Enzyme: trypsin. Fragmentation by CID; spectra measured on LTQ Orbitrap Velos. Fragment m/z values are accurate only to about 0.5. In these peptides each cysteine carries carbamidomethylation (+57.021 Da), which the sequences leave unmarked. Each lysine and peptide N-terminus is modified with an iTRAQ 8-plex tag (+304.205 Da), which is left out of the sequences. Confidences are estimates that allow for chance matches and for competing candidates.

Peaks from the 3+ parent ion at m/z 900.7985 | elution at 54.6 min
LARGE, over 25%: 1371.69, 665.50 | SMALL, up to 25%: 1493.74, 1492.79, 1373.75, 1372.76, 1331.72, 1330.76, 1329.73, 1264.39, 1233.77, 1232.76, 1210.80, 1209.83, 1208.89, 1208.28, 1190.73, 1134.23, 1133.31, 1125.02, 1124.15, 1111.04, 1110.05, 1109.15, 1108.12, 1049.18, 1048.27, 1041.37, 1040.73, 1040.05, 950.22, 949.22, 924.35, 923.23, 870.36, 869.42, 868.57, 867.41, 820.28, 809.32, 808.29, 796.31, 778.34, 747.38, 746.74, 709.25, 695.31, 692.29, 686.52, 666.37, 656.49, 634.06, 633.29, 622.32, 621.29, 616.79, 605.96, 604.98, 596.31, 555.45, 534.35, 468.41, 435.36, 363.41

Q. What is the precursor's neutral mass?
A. Subtract 1.00728 from the m/z and multiply the result by 3: 2699.374 Da.

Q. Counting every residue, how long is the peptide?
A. 21 residues.

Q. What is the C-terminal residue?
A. R = arginine.

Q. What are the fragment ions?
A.
665.50	y_12++
1371.69	b_9
1329.73	y_12
1372.76	b_9 isotope
1330.76	y_12 isotope
1208.89	b_8
604.98	b_8++
1209.83	b_8 isotope
746.74	y_13++
1040.73	b_16++
621.29	y_5
435.36	y_3
808.29	b_4
656.49	y_12-H2O++
1232.76	y_11
1108.12	y_20-H2O++
695.31	b_3
534.35	y_4
809.32	b_4 isotope
622.32	y_5 isotope

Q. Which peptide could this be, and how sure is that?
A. YQVLDGEVYPPSVEQASVLM(+15.99)R (confidence 99%)